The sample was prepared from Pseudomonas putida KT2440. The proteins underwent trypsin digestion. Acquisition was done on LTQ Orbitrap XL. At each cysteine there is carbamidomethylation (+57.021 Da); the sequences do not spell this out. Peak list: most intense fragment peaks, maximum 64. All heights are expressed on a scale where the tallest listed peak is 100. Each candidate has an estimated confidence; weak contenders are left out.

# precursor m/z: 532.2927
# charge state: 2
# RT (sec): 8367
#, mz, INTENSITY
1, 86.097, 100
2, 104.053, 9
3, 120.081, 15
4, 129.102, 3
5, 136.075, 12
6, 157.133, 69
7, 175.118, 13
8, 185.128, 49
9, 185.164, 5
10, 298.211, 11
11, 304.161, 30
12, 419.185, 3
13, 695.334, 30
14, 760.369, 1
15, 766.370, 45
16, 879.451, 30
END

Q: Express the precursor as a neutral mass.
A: First m/z − 1.00728, then × 2: 1062.571 Da.

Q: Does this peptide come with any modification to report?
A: Modifications to report: none.

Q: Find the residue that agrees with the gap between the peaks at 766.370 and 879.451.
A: The separation is 113.081, consistent with leucine or isoleucine (L/I) at residue mass 113.084.

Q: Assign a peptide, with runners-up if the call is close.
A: AIIAYLDER 0.99

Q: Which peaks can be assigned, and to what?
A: 86.097 [immonium L/I], 136.075 [immonium Y], 157.133 [a2], 175.118 [y1], 185.128 [b2], 298.211 [b3], 304.161 [y2], 419.185 [y3], 695.334 [y5], 766.370 [y6], 879.451 [y7]